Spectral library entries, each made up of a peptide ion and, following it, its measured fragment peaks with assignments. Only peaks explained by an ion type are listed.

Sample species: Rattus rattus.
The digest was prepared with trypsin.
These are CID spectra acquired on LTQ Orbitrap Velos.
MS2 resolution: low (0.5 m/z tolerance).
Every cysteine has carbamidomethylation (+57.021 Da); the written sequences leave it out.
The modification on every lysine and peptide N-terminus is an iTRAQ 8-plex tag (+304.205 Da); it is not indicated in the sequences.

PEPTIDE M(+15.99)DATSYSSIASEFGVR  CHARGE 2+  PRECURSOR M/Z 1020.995
1. 452.31 = 18 [b1]
2. 478.35 = 32 [y4]
3. 567.31 = 38 [b2]
4. 638.36 = 10 [b3]
5. 765.52 = 47 [y7]
6. 766.50 = 17 [y7 13C]
7. 965.66 = 29 [y9]
8. 966.80 = 19 [y9 13C]
9. 971.44 = 24 [b6-H2O]
10. 989.30 = 1000 [b6]
11. 1052.61 = 50 [y10]
12. 1053.65 = 31 [y10 13C]
13. 1215.57 = 35 [y11]
14. 1216.57 = 22 [y11 13C]
15. 1258.61 = 13 [b9-H2O]
16. 1259.56 = 10 [b9-H2O 13C]
17. 1302.66 = 51 [y12]
18. 1303.66 = 31 [y12 13C]
19. 1347.64 = 12 [b10]
20. 1403.70 = 44 [y13]
21. 1404.68 = 31 [y13 13C]
22. 1456.76 = 11 [y14-H2O]
23. 1474.70 = 133 [y14]
24. 1475.73 = 92 [y14 13C]
25. 1589.70 = 51 [y15]
26. 1590.72 = 42 [y15 13C]
Chance of being right: 99%

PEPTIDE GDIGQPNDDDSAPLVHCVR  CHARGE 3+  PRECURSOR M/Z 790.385
1. 274.24 = 133 [y2]
2. 286.25 = 32 [y4^2+]
3. 362.32 = 84 [b1]
4. 434.31 = 141 [y3]
5. 441.07 = 93 [y7^2+]
6. 476.47 = 77 [y8^2+]
7. 477.31 = 610 [b2]
8. 478.34 = 41 [b2 13C]
9. 562.53 = 47 [a3]
10. 571.31 = 660 [y4]
11. 572.33 = 219 [y4 13C]
12. 577.36 = 39 [y10^2+]
13. 590.38 = 309 [b3]
14. 591.36 = 70 [b3 13C]
15. 647.49 = 92 [b4]
16. 670.53 = 279 [y5]
17. 671.51 = 65 [y5 13C]
18. 757.59 = 100 [b5-H2O]
19. 880.63 = 1000 [y7]
20. 881.65 = 408 [y7 13C]
21. 951.68 = 105 [y8]
22. 952.65 = 47 [y8 13C]
23. 986.72 = 60 [b7]
24. 1038.77 = 164 [y9]
25. 1101.68 = 55 [b8]
26. 1216.82 = 39 [b9]
27. 1331.73 = 53 [b10]
28. 1489.81 = 130 [b12]
Chance of being right: 99%

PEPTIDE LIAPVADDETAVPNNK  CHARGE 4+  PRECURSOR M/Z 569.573
1. 388.96 = 1000 [y4^2+]
2. 418.41 = 47 [b1]
3. 438.33 = 62 [y5^2+]
4. 451.37 = 55 [y1]
5. 531.41 = 165 [b2]
6. 532.39 = 37 [b2 13C]
7. 602.51 = 439 [b3]
8. 603.47 = 99 [b3 13C]
9. 614.87 = 29 [b9^2+]
10. 656.72 = 86 [b10-H2O^2+]
11. 679.57 = 28 [y3]
12. 692.16 = 477 [b11-H2O^2+]
13. 701.12 = 114 [b11^2+]
14. 750.43 = 96 [b12^2+]
15. 759.53 = 41 [y4-NH3]
16. 760.63 = 15 [y4-NH3 13C]
17. 776.56 = 414 [y4]
18. 777.55 = 104 [y4 13C]
19. 798.75 = 57 [b5]
20. 837.70 = 152 [y13^2+]
Chance of being right: 99%

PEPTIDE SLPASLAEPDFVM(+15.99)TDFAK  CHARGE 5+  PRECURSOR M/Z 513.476
1. 364.20 = 87 [a1]
2. 392.36 = 74 [b1]
3. 451.38 = 1000 [y1]
4. 452.38 = 178 [y1 13C]
5. 472.90 = 145 [b7^2+]
6. 477.34 = 47 [a2]
7. 487.35 = 190 [b2-H2O]
8. 522.37 = 312 [y2]
9. 523.34 = 57 [y2 13C]
10. 669.46 = 92 [y3]
11. 670.54 = 28 [y3 13C]
12. 673.45 = 46 [b4]
13. 742.49 = 74 [b5-H2O]
14. 743.53 = 29 [b5-H2O 13C]
15. 760.55 = 34 [b5]
16. 873.71 = 28 [b6]
Chance of being right: 99%

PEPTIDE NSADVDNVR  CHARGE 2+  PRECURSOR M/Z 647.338
1. 274.33 = 71 [y2]
2. 371.34 = 79 [y3-NH3]
3. 388.34 = 924 [y3]
4. 389.39 = 158 [y3 13C]
5. 419.36 = 396 [b1]
6. 420.32 = 84 [b1 13C]
7. 488.37 = 49 [b2-H2O]
8. 506.29 = 44 [b2]
9. 577.55 = 110 [b3]
10. 602.38 = 1000 [y5]
11. 603.42 = 320 [y5 13C]
12. 692.45 = 646 [b4]
13. 693.43 = 132 [b4 13C]
14. 717.40 = 73 [y6]
15. 718.27 = 38 [y6 13C]
16. 770.52 = 39 [y7-H2O]
17. 773.45 = 60 [b5-H2O]
18. 788.53 = 149 [y7]
19. 791.59 = 67 [b5]
20. 875.52 = 203 [y8]
21. 876.57 = 78 [y8 13C]
22. 906.67 = 398 [b6]
23. 907.62 = 100 [b6 13C]
24. 1091.70 = 45 [a8]
Chance of being right: 99%

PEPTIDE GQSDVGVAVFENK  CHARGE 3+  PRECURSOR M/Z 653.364
1. 421.34 = 115 [y4^2+]
2. 424.89 = 76 [b6^2+]
3. 451.39 = 350 [y1]
4. 452.46 = 47 [y1 13C]
5. 474.29 = 372 [b7^2+]
6. 490.31 = 56 [b2]
7. 506.61 = 64 [y6^2+]
8. 509.88 = 1000 [b8^2+]
9. 559.44 = 708 [b9^2+]
10. 565.39 = 622 [y2]
11. 566.38 = 81 [y2 13C]
12. 676.43 = 82 [y3-H2O]
13. 677.42 = 111 [y3-NH3]
14. 694.48 = 519 [y3]
15. 695.44 = 110 [y3 13C]
16. 697.64 = 69 [b11^2+]
17. 791.53 = 132 [b5]
18. 792.53 = 40 [b5 13C]
19. 824.54 = 156 [y4-NH3]
20. 841.55 = 620 [y4]
21. 842.56 = 159 [y4 13C]
22. 848.43 = 281 [b6]
23. 849.54 = 72 [b6 13C]
24. 940.61 = 120 [y5]
25. 941.60 = 42 [y5 13C]
26. 947.60 = 286 [b7]
27. 948.55 = 88 [b7 13C]
28. 1011.62 = 66 [y6]
29. 1018.61 = 428 [b8]
30. 1019.60 = 156 [b8 13C]
31. 1117.63 = 315 [b9]
32. 1118.64 = 132 [b9 13C]
Chance of being right: 99%